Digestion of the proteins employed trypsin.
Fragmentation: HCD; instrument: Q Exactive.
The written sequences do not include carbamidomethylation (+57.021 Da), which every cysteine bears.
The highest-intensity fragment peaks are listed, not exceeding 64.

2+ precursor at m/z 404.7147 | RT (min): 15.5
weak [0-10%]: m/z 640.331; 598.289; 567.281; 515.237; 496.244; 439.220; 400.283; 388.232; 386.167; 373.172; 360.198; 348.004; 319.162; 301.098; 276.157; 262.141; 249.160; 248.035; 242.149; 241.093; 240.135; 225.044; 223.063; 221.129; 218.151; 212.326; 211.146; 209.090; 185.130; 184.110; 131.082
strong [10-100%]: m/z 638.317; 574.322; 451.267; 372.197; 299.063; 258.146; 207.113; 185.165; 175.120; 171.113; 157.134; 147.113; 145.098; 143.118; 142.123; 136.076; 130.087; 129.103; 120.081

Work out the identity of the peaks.
129.103 -> y1-H2O, 130.087 -> y1-NH3, 136.076 -> immonium Y, 143.118 -> a2, 147.113 -> y1, 157.134 -> int(IA-CO), 171.113 -> b2, 185.130 -> int(IA), 242.149 -> b3, 258.146 -> y2-H2O, 276.157 -> y2, 439.220 -> y3, 496.244 -> y4, 567.281 -> y5, 638.317 -> y6

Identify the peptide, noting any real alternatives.
GIAAGYEK
P(correct): 0.99